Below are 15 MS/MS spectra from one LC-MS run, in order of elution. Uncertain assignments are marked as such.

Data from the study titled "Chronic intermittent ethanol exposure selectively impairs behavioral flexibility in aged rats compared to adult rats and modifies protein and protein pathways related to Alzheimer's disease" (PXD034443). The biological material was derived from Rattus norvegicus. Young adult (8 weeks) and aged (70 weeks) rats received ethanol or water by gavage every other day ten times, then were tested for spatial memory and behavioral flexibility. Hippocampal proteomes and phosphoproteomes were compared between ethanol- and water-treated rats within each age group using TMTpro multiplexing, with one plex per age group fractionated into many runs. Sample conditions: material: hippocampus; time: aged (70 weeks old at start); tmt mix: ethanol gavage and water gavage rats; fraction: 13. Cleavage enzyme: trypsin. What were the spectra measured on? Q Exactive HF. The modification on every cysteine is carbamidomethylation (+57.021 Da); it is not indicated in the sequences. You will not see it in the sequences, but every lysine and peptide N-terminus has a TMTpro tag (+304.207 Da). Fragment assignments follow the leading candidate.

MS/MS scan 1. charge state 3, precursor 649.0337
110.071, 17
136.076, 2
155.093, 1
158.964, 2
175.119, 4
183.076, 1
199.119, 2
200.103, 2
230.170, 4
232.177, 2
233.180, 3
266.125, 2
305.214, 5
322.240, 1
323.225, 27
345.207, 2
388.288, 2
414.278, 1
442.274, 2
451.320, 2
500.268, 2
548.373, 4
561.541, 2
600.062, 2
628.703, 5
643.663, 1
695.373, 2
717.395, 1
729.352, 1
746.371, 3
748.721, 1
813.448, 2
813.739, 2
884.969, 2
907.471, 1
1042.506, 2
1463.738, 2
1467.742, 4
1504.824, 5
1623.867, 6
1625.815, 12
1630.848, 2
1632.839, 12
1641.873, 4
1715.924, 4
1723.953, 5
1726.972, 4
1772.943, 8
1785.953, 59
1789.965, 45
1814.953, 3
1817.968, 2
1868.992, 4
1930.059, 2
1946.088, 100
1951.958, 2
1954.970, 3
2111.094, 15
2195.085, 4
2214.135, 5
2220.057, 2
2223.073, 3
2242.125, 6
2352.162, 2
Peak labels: no assignments
ID: no confident match

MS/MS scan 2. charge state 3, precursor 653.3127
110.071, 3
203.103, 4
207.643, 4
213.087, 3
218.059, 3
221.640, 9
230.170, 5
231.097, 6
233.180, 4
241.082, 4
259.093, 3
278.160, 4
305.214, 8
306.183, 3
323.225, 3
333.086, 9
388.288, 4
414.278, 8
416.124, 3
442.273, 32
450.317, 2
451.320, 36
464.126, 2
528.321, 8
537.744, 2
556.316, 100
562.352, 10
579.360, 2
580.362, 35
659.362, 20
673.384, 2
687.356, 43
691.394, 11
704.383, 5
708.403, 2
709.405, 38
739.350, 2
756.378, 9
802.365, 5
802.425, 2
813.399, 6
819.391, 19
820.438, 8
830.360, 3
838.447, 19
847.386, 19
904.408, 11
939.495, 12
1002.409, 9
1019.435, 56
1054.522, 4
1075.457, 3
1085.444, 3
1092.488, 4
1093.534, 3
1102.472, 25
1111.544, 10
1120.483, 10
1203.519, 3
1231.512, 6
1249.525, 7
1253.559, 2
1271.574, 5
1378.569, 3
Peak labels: 110.071 -> immonium H, 203.103 -> internal-TE-CO, 213.087 -> internal-TE-H2O, 218.059 -> internal-CG, 221.640 -> b1++, 231.097 -> internal-TE, 241.082 -> internal-EE-H2O, 259.093 -> internal-EE, 305.214 -> tag ion, 333.086 -> internal-CGD, 414.278 -> a1, 442.273 -> b1, 451.320 -> y1, 464.126 -> internal-MCGD, 528.321 -> a2, 556.316 -> b2, 562.352 -> y2-H2O, 580.362 -> y2, 659.362 -> a3, 687.356 -> b3, 691.394 -> y3-H2O, 709.405 -> y3, 819.391 -> a4, 820.438 -> y4-H2O, 830.360 -> b4-NH3, 838.447 -> y4, 847.386 -> b4, 904.408 -> b5, 939.495 -> y5, 1002.409 -> b6-NH3, 1019.435 -> b6, 1054.522 -> y6, 1092.488 -> a7, 1093.534 -> y7-H2O, 1102.472 -> b7-H2O, 1111.544 -> y7, 1120.483 -> b7, 1231.512 -> b8-H2O, 1249.525 -> b8, 1253.559 -> y8-H2O, 1271.574 -> y8, 1378.569 -> b9
ID: HNMCGDTEEEK
Estimated confidence: 0.99
Competing matches: nothing close

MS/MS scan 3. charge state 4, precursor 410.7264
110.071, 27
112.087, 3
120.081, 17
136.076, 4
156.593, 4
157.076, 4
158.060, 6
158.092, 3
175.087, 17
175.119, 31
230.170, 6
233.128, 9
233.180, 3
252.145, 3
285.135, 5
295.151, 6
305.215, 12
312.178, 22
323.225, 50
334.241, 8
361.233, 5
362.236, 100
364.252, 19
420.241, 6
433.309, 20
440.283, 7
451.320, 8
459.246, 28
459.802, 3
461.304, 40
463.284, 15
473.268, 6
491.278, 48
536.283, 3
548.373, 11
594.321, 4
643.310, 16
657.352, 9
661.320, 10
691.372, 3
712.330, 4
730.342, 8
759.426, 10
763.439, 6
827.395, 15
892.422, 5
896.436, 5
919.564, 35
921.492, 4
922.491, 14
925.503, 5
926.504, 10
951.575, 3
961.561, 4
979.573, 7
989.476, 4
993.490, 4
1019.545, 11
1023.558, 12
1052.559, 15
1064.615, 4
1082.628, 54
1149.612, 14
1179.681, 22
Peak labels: no assignments
ID: no confident match

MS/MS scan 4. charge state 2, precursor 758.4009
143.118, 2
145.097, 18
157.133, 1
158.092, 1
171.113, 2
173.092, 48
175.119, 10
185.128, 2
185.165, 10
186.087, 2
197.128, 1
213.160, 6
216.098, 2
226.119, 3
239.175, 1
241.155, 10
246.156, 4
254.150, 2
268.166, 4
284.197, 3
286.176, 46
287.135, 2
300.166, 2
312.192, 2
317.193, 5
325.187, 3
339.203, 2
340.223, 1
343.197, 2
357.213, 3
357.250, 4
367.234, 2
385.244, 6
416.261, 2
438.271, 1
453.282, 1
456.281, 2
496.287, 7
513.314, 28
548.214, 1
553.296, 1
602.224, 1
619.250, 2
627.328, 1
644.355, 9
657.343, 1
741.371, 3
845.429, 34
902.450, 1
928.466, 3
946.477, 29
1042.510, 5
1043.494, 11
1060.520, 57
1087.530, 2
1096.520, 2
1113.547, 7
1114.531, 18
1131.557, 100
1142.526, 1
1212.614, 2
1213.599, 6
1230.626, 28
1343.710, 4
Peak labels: no assignments
ID: unassigned

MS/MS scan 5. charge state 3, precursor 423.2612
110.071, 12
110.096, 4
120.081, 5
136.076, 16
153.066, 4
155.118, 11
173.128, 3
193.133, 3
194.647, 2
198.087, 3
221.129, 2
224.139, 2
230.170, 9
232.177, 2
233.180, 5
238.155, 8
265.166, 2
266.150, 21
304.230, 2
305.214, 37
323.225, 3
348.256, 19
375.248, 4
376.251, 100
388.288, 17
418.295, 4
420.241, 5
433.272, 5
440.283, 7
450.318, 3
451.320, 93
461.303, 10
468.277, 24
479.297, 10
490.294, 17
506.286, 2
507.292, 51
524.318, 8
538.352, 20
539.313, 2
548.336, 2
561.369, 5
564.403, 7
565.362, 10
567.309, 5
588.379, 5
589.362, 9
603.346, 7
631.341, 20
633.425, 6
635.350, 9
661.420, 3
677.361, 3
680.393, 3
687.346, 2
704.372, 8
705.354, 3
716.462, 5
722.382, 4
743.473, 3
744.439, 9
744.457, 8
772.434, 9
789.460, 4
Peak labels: 305.214 -> tag ion, 348.256 -> a1, 376.251 -> b1, 433.272 -> b2, 451.320 -> y1, 490.294 -> b3, 548.336 -> y2-NH3, 565.362 -> y2
ID: AGGRGNK
Estimated confidence: 0.60
Competing matches: nothing close

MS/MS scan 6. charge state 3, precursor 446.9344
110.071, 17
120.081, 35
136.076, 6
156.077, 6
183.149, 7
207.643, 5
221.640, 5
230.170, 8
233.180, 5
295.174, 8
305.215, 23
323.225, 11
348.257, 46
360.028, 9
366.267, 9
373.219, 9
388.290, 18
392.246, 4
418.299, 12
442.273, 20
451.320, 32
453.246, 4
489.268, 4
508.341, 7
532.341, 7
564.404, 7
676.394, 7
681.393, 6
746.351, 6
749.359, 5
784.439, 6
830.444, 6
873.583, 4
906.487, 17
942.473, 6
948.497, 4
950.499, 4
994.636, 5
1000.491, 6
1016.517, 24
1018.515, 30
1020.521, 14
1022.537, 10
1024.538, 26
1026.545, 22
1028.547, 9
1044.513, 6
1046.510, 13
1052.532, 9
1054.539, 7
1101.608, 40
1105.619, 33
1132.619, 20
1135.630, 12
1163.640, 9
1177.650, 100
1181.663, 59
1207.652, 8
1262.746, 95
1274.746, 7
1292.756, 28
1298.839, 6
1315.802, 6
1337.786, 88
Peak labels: no assignments
ID: none found

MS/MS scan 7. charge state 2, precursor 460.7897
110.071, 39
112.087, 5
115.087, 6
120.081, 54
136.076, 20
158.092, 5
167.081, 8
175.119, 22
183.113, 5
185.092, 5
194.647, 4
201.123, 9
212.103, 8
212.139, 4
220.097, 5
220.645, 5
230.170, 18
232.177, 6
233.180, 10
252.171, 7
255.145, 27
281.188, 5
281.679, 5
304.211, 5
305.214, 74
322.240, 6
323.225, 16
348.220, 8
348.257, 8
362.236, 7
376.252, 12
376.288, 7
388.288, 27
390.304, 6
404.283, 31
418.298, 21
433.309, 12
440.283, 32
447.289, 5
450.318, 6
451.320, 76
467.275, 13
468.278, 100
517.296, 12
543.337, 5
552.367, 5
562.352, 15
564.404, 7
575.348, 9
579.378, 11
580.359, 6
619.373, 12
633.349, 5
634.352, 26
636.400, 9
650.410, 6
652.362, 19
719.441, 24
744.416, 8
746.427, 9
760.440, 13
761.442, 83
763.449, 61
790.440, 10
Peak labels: no assignments
ID: no peptide assigned

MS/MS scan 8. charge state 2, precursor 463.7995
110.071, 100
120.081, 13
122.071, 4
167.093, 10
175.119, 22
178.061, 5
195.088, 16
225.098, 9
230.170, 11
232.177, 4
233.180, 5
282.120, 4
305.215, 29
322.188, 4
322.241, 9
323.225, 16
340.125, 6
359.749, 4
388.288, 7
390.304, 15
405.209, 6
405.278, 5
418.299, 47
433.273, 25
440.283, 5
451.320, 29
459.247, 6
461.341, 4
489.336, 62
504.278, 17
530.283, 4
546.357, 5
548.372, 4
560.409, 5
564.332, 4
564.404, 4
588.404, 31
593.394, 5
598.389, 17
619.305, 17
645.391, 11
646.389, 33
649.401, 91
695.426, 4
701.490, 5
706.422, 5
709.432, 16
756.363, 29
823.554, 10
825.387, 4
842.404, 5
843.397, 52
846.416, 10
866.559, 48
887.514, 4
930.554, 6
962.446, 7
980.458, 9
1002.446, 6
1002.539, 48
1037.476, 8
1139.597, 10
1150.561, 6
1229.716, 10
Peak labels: no assignments
ID: unidentified

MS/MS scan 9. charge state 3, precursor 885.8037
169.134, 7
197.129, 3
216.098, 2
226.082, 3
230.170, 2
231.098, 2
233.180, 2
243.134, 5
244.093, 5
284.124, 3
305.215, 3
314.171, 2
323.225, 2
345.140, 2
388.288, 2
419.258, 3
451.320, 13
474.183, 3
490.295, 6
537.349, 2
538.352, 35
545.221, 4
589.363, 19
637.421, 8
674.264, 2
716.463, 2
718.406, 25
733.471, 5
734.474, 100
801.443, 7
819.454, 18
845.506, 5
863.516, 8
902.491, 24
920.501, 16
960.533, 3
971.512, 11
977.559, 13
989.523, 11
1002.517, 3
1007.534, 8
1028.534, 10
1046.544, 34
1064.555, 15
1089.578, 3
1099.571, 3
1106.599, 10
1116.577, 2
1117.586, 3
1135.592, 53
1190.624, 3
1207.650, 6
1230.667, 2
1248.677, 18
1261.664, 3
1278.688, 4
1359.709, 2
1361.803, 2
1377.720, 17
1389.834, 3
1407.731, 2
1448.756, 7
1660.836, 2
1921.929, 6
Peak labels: no assignments
ID: not identified

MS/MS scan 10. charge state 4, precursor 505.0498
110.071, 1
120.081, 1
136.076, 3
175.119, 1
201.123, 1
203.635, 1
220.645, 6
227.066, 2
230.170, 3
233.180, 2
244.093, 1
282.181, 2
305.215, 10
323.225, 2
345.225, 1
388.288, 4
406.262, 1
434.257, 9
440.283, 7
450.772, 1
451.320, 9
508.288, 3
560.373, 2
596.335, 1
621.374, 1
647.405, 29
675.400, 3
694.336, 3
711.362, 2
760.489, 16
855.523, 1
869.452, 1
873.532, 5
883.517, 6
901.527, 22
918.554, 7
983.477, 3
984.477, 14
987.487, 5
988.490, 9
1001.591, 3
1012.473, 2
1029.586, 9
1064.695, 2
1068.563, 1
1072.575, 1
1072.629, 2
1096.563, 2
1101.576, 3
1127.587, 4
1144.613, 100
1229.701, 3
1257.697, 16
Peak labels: no assignments
ID: no peptide assigned

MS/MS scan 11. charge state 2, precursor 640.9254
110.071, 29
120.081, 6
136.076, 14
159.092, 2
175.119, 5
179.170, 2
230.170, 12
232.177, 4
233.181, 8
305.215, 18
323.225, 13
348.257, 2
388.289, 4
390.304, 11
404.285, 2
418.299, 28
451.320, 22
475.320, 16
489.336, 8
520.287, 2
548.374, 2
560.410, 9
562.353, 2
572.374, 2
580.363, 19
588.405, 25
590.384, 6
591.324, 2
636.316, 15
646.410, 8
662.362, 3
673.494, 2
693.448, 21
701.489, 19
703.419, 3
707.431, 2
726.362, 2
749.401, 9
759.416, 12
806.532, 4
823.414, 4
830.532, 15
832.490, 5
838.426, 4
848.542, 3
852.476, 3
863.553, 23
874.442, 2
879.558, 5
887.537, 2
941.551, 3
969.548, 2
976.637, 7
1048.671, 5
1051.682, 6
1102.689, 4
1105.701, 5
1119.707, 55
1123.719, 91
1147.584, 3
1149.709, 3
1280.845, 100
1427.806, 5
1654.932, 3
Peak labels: no assignments
ID: unassigned

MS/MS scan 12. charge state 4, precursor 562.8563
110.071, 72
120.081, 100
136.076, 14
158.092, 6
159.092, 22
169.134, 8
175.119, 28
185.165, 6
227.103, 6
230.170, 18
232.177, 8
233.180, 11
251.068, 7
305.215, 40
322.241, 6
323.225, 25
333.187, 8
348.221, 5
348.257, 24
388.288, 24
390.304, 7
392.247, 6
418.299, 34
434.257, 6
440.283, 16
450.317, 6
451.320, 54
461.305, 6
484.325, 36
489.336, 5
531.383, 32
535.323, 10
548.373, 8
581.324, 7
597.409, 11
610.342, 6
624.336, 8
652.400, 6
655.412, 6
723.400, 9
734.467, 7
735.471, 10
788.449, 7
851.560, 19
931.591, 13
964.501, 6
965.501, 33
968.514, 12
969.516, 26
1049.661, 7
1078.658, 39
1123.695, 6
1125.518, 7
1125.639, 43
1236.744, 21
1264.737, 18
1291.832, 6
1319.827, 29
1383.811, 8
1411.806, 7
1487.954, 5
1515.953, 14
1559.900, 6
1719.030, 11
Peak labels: 110.071 -> immonium H, 158.092 -> y1-NH3, 175.119 -> y1, 305.215 -> tag ion, 390.304 -> a1, 418.299 -> b1, 484.325 -> y4, 531.383 -> b2, 597.409 -> y5, 734.467 -> y6, 788.449 -> internal-PEEK
ID: IIPEEKPVHLPVLR
Estimated confidence: 0.99
Competing matches: nothing close

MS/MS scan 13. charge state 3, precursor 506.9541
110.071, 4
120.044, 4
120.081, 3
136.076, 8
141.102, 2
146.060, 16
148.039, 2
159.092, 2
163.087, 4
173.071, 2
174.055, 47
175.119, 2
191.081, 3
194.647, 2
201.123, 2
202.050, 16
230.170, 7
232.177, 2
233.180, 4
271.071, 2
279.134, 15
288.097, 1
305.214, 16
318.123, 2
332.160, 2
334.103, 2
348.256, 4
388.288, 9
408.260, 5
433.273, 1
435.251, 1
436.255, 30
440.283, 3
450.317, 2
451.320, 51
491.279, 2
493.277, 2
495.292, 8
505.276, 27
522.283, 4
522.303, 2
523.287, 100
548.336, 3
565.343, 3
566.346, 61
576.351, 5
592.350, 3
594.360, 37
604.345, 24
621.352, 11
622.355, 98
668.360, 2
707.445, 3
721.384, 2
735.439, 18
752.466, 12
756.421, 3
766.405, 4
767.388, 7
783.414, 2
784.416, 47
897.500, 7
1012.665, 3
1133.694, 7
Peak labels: no assignments
ID: no reliable match

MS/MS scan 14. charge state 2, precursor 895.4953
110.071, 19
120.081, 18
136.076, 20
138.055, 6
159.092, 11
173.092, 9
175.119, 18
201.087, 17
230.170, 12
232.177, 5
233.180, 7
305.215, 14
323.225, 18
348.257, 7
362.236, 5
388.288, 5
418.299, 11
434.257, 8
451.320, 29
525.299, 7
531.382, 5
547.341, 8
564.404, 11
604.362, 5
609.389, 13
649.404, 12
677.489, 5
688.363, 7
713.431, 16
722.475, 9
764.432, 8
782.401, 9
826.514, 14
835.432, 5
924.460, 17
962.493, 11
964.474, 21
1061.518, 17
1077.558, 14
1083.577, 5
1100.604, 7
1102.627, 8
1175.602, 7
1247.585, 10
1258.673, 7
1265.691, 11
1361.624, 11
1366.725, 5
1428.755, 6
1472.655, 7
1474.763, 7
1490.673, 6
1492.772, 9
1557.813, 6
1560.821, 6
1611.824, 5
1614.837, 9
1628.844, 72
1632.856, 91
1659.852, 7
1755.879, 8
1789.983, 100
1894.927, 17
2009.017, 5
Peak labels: 120.081 -> immonium F, 136.076 -> immonium Y, 175.119 -> y1, 305.215 -> tag ion, 362.236 -> b1, 525.299 -> b2, 688.363 -> b3, 713.431 -> y7, 826.514 -> y8, 835.432 -> b4, 964.474 -> b5, 1077.558 -> b6, 1102.627 -> y10, 1265.691 -> y11, 1428.755 -> y12, 1789.983 -> parent
ID: GYYFEIPSIGAIR
Estimated confidence: 0.99
Competing matches: nothing close

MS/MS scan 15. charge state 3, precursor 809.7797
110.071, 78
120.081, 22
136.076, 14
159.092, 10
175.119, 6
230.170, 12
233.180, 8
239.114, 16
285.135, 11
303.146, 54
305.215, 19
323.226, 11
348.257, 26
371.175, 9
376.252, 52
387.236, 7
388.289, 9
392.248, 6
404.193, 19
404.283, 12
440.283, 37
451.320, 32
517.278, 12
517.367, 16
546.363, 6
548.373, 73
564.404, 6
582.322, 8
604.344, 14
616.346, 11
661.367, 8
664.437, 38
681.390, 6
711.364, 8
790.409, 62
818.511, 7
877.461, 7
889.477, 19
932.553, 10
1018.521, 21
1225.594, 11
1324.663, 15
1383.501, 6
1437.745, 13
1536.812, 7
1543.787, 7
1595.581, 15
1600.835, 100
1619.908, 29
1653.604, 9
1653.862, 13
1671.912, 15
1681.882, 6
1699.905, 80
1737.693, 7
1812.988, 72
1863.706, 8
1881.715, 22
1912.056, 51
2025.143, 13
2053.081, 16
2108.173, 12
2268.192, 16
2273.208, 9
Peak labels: no assignments
ID: unknown